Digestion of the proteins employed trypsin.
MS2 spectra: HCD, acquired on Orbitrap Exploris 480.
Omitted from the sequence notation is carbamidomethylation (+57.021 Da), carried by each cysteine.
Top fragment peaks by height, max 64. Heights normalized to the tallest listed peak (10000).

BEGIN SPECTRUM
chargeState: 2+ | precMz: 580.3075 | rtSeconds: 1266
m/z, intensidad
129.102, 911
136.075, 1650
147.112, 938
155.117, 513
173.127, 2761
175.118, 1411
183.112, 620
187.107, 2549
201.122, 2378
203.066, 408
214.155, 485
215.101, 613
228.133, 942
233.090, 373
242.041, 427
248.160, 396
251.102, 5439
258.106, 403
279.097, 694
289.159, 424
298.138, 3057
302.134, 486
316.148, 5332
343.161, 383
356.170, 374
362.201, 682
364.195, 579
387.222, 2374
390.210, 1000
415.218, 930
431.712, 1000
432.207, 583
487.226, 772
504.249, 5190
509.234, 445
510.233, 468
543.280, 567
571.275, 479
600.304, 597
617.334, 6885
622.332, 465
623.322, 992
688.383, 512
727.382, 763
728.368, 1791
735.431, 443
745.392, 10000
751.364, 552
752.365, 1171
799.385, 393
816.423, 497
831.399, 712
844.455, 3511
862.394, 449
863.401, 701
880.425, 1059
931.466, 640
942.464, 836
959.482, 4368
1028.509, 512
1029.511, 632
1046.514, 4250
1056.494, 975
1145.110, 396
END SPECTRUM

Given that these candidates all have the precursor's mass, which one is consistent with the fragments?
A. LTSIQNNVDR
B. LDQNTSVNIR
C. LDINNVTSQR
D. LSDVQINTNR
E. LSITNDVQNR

LSDVQINTNR (D). b and y ions matched: 2 for A, 2 for B, 3 for C, 13 for D and 5 for E.

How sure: 99%
Labelled peaks: y(1) (175.118), y(2) (289.159), y(3) (390.210), y(4) (504.249), y(5) (617.334), y(6) (745.392), y(7) (844.455), y(8) (959.482), y(9) (1046.514), b(2) (201.122), b(3) (316.148), b(4) (415.218), b(5) (543.280), y(4)-NH3 (487.226), y(5)-NH3 (600.304), y(6)-H2O (727.382), y(6)-NH3 (728.368), y(6)-H2O^2 (364.195), y(8)-NH3 (942.464), y(9)-H2O (1028.509), b(2)-H2O (183.112), b(3)-H2O (298.138), a(2) (173.127), a(4) (387.222), internal-DV-CO (187.107), internal-SD (203.066), internal-DV (215.101), internal-VQ (228.133), internal-SDV (302.134), internal-DVQ (343.161), y(9)-H2O 13C (1029.511)